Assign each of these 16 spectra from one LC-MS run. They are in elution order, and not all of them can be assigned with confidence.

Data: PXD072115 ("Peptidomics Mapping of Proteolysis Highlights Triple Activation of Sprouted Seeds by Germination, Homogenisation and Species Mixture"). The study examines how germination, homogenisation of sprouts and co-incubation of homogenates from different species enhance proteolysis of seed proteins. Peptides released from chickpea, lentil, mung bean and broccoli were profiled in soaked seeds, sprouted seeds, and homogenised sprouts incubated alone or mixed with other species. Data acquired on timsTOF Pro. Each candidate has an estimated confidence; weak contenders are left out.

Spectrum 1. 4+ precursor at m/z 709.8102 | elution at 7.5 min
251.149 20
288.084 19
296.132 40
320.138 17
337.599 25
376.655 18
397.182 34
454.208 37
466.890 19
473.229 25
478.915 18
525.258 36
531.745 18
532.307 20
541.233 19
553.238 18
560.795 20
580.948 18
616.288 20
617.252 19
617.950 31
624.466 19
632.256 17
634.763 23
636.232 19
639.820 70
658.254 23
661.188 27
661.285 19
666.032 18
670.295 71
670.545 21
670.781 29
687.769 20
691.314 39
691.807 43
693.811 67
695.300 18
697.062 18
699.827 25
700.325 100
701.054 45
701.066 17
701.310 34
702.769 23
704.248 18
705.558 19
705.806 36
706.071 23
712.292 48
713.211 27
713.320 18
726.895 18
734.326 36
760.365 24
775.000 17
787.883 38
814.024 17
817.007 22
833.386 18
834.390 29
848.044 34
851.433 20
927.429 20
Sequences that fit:
1. GTHTGSGGGTGDDYGTHNTRGGGGM[Oxidation]TGAVGK (prob. 0.80)
Measured neutral mass: 2835.212 Da
Peaks accounted for:
670.295	y29++++
639.820	y14++
693.811	parent-CH4SO++++
712.292	b9
296.132	b3
454.208	b5
705.806	parent-NH3++++ iso1
525.258	y17+++
397.182	b4
617.950	y19+++
699.827	y15-NH3++
670.545	y29++++ iso1
532.307	y6
541.233	b6
705.558	parent-NH3++++
288.084	GDD internal
833.386	y10-NH3
632.256	b14++
814.024	y27+++

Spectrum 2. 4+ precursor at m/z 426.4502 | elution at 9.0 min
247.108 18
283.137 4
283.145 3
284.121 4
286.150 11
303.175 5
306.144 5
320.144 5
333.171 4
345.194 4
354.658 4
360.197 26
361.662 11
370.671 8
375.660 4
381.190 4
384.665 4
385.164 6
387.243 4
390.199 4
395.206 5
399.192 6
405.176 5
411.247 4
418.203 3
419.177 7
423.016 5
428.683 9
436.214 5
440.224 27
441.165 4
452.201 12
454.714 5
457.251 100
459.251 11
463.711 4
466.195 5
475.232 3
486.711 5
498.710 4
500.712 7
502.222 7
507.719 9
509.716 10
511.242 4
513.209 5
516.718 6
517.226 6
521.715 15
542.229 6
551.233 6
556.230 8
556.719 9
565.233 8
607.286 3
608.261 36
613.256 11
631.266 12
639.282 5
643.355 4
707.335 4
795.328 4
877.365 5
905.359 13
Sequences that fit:
1. EYEERSEHSVPGQR (prob. 0.90)
Calculated monoisotopic mass: 1701.7707 Da
Taxon: Cicer arietinum
Measured neutral mass: 1701.772 Da
Termini: one end was not made by the enzyme
Stretches of unproven order: E1-H8, S9-V10, Q13-R14
Peaks accounted for:
457.251	y4
440.224	y4-NH3
360.197	y3
521.715	b8-H2O++
905.359	b7-H2O
286.150	y2-NH3
565.233	b9-H2O++
502.222	EERS internal
303.175	y2
643.355	y6

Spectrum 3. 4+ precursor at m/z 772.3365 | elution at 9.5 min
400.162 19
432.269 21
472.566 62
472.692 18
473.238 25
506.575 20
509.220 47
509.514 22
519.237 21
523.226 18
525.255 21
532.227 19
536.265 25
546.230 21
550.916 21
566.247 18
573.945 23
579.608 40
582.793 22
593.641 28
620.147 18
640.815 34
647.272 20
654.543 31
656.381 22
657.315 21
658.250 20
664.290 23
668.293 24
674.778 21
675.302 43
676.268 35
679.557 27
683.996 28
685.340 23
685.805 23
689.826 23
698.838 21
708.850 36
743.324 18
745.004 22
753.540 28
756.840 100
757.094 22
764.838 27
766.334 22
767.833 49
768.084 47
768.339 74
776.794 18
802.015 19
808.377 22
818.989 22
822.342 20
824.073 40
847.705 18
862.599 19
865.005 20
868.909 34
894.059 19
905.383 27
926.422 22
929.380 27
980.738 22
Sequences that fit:
1. SYGTHTGSGGGTGDDYGTHNTRGGGGM[Oxidation]TGAVGK (prob. 0.90)
Calculated monoisotopic mass: 3085.3180 Da
Taxon: Cicer arietinum
Measured neutral mass: 3085.317 Da
Termini: one end was not made by the enzyme
Stretches of unproven order: S1-H5, G7-G10, G11-T12, G13-D14, G17-T18, H19-N20, T21-G32
Peaks accounted for:
768.339	parent-NH3++++ iso1
472.566	y15+++
767.833	parent-H2O++++
768.084	parent-NH3++++
675.302	y21+++
579.608	y18+++
868.909	y18++
905.383	b10
582.793	y13++
980.738	b32+++
926.422	y19++
546.230	b5
525.255	y17+++
647.272	b6
532.227	b12++
847.705	y28+++
776.794	b17-H2O++
472.692	b11-H2O++
523.226	b12-H2O++

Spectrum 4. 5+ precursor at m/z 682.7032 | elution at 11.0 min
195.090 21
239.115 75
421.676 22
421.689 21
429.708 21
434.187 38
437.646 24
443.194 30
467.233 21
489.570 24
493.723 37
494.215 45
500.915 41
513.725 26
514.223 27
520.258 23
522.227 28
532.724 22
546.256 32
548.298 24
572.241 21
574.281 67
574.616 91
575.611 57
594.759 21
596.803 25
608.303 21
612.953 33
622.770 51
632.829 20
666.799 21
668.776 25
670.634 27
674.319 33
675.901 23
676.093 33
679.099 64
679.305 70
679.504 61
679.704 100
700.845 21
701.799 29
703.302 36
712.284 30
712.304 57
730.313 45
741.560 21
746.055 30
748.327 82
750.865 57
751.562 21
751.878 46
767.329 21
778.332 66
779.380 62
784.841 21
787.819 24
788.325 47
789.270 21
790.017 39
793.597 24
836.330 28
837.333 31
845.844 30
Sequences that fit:
1. HTTSYGTHTGSGGGTGDDYGTHNTRGGGGMTGAVGK (prob. 0.90)
Calculated monoisotopic mass: 3408.4774 Da
Taxon: Cicer arietinum
Measured neutral mass: 3408.480 Da
Termini: one end was not made by the enzyme
Stretches of unproven order: H1-T2, T3-T7, S11-G13, G14-T15, H22-T24, R25-K36
Peaks accounted for:
679.704	parent-NH3^5 iso2
574.616	y18+++ iso1
748.327	b7
239.115	b2
679.305	parent-NH3^5
574.281	y18+++
679.099	parent-H2O^5
779.380	y17++
679.504	parent-NH3^5 iso1
750.865	y16++
622.770	b13++
788.325	b24+++
730.313	b16++
500.915	y16+++
434.187	b8-H2O++
493.723	b9++
443.194	b8++
701.799	b15++
836.330	b18-H2O++
522.227	b10++
787.819	b17++
572.241	b5-H2O
467.233	y15+++

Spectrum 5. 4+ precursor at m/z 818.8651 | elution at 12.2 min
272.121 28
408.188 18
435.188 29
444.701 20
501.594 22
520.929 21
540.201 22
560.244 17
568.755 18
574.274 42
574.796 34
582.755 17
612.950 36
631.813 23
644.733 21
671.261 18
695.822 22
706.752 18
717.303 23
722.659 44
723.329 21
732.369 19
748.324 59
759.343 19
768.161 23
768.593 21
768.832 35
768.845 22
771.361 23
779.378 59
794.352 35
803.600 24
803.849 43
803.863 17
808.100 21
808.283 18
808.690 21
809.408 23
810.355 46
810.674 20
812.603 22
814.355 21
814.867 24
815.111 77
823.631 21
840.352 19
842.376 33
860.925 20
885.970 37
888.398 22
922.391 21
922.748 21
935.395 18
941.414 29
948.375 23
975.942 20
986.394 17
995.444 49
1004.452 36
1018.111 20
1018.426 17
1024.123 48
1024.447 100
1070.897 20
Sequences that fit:
1. TTSYGTHTGSGGGTGDDYGTHNTRGGGGMTGAVGK (prob. 0.90)
Calculated monoisotopic mass: 3271.4185 Da
Taxon: Cicer arietinum
Measured neutral mass: 3271.431 Da
Termini: one end was not made by the enzyme
Stretches of unproven order: S3-H7, G9-G12, G19-H21, T23-K35
Peaks accounted for:
748.324	b7
779.378	y17++
995.444	y21-H2O++
1024.123	y33+++
722.659	y23+++
574.274	y18+++
1004.452	y21++
574.796	y13++
842.376	y28+++
435.188	b4-H2O
272.121	b3-H2O
631.813	y14++
888.398	b9-H2O
808.690	y27+++
814.355	parent-H2O++++
860.925	y18++
975.942	y20++
444.701	b9-H2O++
582.755	b13++

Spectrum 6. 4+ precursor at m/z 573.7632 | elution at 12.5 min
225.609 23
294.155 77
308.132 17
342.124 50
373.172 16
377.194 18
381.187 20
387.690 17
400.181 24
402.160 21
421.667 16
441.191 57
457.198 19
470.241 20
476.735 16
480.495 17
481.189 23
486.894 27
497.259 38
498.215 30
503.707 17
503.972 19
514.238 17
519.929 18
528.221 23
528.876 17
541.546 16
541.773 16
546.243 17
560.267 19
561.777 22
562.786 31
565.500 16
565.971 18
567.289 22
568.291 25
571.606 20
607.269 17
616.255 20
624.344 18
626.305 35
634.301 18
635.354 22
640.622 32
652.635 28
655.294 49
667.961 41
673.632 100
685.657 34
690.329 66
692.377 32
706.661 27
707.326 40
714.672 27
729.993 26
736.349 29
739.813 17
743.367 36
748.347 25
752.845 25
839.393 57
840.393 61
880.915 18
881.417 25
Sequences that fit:
1. SSVGHM[Oxidation]PSNQEESRDFQNVK (prob. 0.90)
Calculated monoisotopic mass: 2291.0237 Da
Taxon: Cicer arietinum
Measured neutral mass: 2291.024 Da
Termini: one end was not made by the enzyme
Stretches of unproven order: G4-M6, P7-S8, S13-D15, F16-K20
Peaks accounted for:
673.632	y17+++
294.155	VGH internal
690.329	y11++
441.191	VGHM[Oxidation] internal
839.393	y14++
342.124	GHM[Oxidation] internal
497.259	y8++
626.305	y10++
706.661	y18+++
400.181	b8++
225.609	b5-H2O++
635.354	y5
561.777	y9++
381.187	SVGH internal
457.198	b9++
308.132	b6++

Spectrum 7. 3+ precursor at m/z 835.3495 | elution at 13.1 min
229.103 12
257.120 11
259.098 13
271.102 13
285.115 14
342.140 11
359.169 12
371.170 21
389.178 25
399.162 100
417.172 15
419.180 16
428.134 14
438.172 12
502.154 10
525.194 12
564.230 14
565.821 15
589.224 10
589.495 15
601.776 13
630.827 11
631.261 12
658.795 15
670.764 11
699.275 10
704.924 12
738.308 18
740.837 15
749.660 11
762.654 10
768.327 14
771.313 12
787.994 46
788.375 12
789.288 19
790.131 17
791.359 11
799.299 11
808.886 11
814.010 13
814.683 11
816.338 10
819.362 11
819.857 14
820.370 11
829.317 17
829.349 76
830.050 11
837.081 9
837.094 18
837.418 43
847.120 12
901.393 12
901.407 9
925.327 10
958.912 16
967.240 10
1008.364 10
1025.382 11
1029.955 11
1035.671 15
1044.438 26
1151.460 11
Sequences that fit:
1. GSGGGTGDDYGTYNTHGGGGGM[Oxidation]TGAVGK (prob. 0.80)
Measured neutral mass: 2503.027 Da
Peaks accounted for:
399.162	b6-H2O
829.349	parent-H2O+++
1044.438	y22++
389.178	a6
417.172	b6
658.795	y15++
819.857	y18++ iso1
259.098	b4
601.776	y14++
814.010	parent-CH4SO+++
799.299	b17++
1025.382	b12
819.362	y18++
816.338	y27+++
589.224	b8

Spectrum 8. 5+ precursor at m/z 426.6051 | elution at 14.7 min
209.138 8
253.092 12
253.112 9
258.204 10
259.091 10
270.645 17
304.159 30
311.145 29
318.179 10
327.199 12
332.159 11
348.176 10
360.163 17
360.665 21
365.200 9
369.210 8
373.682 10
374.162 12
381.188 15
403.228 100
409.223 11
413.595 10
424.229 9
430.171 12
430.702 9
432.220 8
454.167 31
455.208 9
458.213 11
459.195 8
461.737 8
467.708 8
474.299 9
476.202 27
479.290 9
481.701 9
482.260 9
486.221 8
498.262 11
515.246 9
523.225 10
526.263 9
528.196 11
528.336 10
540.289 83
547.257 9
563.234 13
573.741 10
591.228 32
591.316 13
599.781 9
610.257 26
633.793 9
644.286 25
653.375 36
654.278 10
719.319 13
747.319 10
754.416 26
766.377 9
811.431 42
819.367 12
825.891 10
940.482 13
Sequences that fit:
1. AGVDHSGGHLEEEGTIHVER (prob. 0.90)
Calculated monoisotopic mass: 2127.9934 Da
Taxon: Cicer arietinum
Measured neutral mass: 2127.989 Da
Termini: one end was not made by the enzyme
Stretches of unproven order: A1-L10, E19-R20
Peaks accounted for:
403.228	y3
540.289	y4
811.431	y7
653.375	y5
304.159	y2
311.145	b10+++
754.416	y6
270.645	y4++
940.482	y8
253.092	DH internal
318.179	y5-H2O++
259.091	EE internal
526.263	y9-H2O++
599.781	y10++
461.737	y8-H2O++
459.195	b14+++

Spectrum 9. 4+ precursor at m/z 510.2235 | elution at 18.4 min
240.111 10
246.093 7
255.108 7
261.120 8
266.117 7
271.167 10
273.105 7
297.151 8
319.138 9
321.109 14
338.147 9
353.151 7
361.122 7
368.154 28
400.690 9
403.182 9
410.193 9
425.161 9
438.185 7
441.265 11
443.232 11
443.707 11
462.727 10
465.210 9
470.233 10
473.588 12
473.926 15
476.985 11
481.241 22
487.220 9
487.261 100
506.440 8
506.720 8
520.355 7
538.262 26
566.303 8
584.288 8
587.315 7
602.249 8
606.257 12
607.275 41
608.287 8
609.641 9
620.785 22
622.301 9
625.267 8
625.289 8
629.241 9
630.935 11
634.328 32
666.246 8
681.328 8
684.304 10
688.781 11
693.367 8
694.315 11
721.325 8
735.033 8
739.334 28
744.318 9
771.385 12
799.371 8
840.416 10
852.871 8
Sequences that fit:
1. FGMTNDDQDKDHFPTNR (prob. 0.90)
Calculated monoisotopic mass: 2036.8647 Da
Taxon: Cicer arietinum
Measured neutral mass: 2036.865 Da
Termini: one end was not made by the enzyme
Stretches of unproven order: G2-N5, D7-K10, P14-R17
Peaks accounted for:
487.261	y4
634.328	y5
620.785	y10-NH3++
771.385	y6
630.935	y16+++
443.707	y7++
470.233	y4-NH3
744.318	y12++
666.246	b6

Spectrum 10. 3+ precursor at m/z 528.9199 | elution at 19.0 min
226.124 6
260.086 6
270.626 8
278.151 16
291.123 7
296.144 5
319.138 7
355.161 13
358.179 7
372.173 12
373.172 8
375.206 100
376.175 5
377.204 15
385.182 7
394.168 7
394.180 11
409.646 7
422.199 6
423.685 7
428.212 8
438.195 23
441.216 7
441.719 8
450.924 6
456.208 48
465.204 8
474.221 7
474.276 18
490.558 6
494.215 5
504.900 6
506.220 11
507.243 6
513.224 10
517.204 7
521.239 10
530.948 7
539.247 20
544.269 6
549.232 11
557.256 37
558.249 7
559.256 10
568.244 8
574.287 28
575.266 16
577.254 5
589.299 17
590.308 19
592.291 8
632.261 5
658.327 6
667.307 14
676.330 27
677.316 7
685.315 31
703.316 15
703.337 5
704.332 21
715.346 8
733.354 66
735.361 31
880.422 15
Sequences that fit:
1. EDKTTQFGSDVPMK via the M+2 peak (prob. 0.99)
Calculated monoisotopic mass: 1581.7345 Da
Taxon: Cicer arietinum
Measured neutral mass: 1583.738 Da (M+2 peak)
Stretches of unproven order: E1-K3, M13-K14
Peaks accounted for:
375.206	y3
733.354	y7
456.208	b4-H2O
557.256	b5-H2O
685.315	b6-H2O
676.330	y6
474.276	y4
589.299	y5
575.266	b5
278.151	y2
703.316	b6
880.422	y8
355.161	b3-H2O
559.256	b5-NH3 iso1
373.172	b3
715.346	y7-H2O
474.221	b4
358.179	y3-NH3
558.249	b5-NH3
658.327	y6-H2O
260.086	GSD internal

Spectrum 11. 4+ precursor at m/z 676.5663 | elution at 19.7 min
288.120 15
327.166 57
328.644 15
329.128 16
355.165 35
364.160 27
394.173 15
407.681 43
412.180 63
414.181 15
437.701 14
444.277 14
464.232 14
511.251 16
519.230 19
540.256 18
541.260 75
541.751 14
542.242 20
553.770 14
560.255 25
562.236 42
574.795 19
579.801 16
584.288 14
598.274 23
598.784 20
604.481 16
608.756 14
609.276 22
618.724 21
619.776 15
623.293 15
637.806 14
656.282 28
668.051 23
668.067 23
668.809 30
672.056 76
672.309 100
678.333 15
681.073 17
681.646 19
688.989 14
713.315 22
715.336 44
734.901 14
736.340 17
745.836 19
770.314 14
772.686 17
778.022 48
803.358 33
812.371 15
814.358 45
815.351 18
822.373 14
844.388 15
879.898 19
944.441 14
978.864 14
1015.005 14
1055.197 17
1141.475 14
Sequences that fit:
1. QSGVGMTGEAGRTFENPGLTGHHEPH (prob. 0.90)
Calculated monoisotopic mass: 2702.2256 Da
Taxon: Cicer arietinum
Measured neutral mass: 2702.236 Da
Termini: one end was not made by the enzyme
Stretches of unproven order: Q1-V4, G5-M6, G8-T13, F14-E15, P17-G18, H23-H26
Peaks accounted for:
672.309	parent-NH3++++
672.056	parent-H2O++++
541.260	y10++
412.180	b5-NH3
778.022	y22+++
814.358	y7
715.336	y20+++
407.681	y7++
355.165	b4-NH3
803.358	b16-NH3++
656.282	y5
364.160	y3-H2O
560.255	b6
598.274	y11++
713.315	y6
542.242	b6-H2O
681.646	y19+++
745.836	b15-H2O++
519.230	y4
879.898	b18-H2O++
736.340	y13++
288.120	TGE internal
328.644	y5++
464.232	y8++

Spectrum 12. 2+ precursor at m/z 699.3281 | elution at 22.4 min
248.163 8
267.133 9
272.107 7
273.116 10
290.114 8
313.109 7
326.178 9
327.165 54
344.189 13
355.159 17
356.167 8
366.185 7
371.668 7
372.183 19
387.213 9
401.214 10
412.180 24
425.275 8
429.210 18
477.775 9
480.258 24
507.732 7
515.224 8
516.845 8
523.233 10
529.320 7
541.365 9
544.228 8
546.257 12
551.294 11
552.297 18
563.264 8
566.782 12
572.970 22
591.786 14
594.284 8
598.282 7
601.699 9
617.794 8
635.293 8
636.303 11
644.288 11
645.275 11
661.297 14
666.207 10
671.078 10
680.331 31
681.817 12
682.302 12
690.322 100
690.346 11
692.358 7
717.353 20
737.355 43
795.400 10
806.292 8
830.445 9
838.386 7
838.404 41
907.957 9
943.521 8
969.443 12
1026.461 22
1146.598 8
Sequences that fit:
1. QSGVGMTGEAGRTF (prob. 0.99)
Calculated monoisotopic mass: 1396.6405 Da
Taxon: Cicer arietinum
Measured neutral mass: 1396.642 Da
Termini: one end was not made by the enzyme
Stretches of unproven order: G11-R12, T13-F14
Peaks accounted for:
690.322	parent-H2O++
737.355	y7
838.404	y8
680.331	y6
412.180	b5-NH3
480.258	y4
1026.461	y10
372.183	b4
429.210	b5
355.159	b4-NH3
661.297	b7
591.786	y12++
969.443	y9
551.294	y5
273.116	b3
401.214	a5
267.133	y2
635.293	y13++
563.264	y11++
290.114	GMT internal
272.107	GMT-H2O internal

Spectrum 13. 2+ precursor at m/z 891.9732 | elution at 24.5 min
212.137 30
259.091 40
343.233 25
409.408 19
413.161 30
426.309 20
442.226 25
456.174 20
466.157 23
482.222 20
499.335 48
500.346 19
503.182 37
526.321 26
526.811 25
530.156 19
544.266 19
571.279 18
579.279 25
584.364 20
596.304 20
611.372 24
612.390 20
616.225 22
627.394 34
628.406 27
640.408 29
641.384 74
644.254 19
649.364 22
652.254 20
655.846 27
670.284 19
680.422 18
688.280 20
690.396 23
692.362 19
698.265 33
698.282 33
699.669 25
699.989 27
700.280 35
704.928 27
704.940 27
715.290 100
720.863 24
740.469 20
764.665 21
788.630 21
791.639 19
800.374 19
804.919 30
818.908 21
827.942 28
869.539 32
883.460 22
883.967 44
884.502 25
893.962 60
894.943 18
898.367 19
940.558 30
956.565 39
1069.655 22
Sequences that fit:
1. AGEEDNVISQIQRPVK (prob. 0.99)
Calculated monoisotopic mass: 1781.9272 Da
Measured neutral mass: 1781.932 Da
Termini: one end was not made by the enzyme
Stretches of unproven order: A1-G2, E3-D5, I8-Q10, P14-V15
Peaks accounted for:
715.290	b7
641.384	y11++
499.335	y4
883.967	parent-NH3++ iso1
627.394	y5
698.265	b7-NH3
827.942	y14++
526.321	y9-NH3++
343.233	y3
720.863	b13++
690.396	y12-NH3++
616.225	b6
883.460	parent-NH3++
818.908	b15++
740.469	y6
584.364	y10++
898.367	b9-NH3

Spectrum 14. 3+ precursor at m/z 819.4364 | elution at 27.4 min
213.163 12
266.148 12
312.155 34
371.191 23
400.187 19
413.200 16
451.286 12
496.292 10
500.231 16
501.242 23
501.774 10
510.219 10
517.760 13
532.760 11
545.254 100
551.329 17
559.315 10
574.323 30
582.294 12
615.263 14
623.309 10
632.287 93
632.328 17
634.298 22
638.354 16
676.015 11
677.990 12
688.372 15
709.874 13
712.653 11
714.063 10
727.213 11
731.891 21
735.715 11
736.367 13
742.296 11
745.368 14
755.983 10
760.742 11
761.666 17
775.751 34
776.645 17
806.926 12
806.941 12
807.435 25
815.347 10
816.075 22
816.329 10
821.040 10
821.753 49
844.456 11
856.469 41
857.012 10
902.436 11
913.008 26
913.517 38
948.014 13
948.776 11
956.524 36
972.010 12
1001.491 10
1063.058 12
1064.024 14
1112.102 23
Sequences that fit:
1. HKIATPANWKPGDPVVISPDVTN (prob. 0.90)
Calculated monoisotopic mass: 2455.2860 Da
Taxon: Cicer arietinum
Measured neutral mass: 2455.287 Da
Termini: one end was not made by the enzyme
Stretches of unproven order: H1-T5, P6-K10, P11-V15, P19-V21, T22-N23
Peaks accounted for:
545.254	y5
632.287	y6
856.469	b16++
913.517	b17++ iso1
956.524	b18++
312.155	DPV internal
574.323	b10++
913.008	b17++
1112.102	b21++
551.329	b5
413.200	ISPD internal
745.368	y7
615.263	y6-NH3
948.014	b18-NH3++
806.941	b15++
844.456	y8

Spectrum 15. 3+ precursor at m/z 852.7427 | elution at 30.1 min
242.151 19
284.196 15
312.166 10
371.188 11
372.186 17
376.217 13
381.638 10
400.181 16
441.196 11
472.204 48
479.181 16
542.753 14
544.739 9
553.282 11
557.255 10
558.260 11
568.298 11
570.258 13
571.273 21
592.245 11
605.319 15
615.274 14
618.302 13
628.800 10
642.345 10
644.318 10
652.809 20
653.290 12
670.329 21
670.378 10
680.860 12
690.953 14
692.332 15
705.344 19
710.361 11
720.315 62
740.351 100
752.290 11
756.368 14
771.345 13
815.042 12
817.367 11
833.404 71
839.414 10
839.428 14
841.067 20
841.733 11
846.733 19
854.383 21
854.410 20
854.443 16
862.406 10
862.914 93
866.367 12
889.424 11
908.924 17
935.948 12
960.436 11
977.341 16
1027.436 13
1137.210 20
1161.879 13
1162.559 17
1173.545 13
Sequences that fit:
1. LQEGEYIPTSEGIGENVSNYTQK (prob. 0.90)
Calculated monoisotopic mass: 2555.2027 Da
Taxon: Cicer arietinum
Measured neutral mass: 2555.206 Da
Termini: one end was not made by the enzyme
Stretches of unproven order: G4-E5, P8-N16, S18-Y20, T21-K23
Peaks accounted for:
740.351	y6
833.404	b7
720.315	b6
472.204	PTSEG internal
242.151	b2
846.733	parent-H2O+++
400.181	GENV internal
839.428	y7
618.302	y11-NH3++
376.217	y3
815.042	y22+++
371.188	b3
557.255	b5
862.406	y16++

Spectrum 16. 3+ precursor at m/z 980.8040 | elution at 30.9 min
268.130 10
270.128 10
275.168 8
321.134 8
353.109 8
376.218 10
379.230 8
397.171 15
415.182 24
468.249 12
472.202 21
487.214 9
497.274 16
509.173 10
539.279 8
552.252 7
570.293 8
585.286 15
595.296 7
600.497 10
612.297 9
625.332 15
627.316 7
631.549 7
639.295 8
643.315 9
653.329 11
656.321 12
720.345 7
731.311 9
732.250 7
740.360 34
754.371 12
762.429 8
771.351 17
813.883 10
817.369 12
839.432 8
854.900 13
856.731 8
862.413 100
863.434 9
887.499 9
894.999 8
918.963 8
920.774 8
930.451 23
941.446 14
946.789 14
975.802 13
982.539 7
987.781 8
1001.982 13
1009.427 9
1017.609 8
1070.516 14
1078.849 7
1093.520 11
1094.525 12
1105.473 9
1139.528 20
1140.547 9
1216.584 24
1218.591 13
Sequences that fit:
1. ASQPLQEGEYIPTSEGIGENVSNYTQK via the M+1 peak (prob. 0.99)
Calculated monoisotopic mass: 2938.3832 Da
Taxon: Cicer arietinum
Measured neutral mass: 2939.390 Da (M+1 peak)
Stretches of unproven order: A1-L5, G8-Y10, T13-I17, G18-N20, Q26-K27
Peaks accounted for:
862.413	y16++
740.360	y6
1216.584	b11
415.182	PTSE internal
472.202	PTSEG internal
1139.528	y10
497.274	b5
585.286	PTSEGI internal
625.332	b6
754.371	b7
468.249	PLQE internal
1093.520	y20++
653.329	y5
376.218	y3
813.883	y15++
275.168	y2
918.963	y17++
539.279	y4
839.432	y7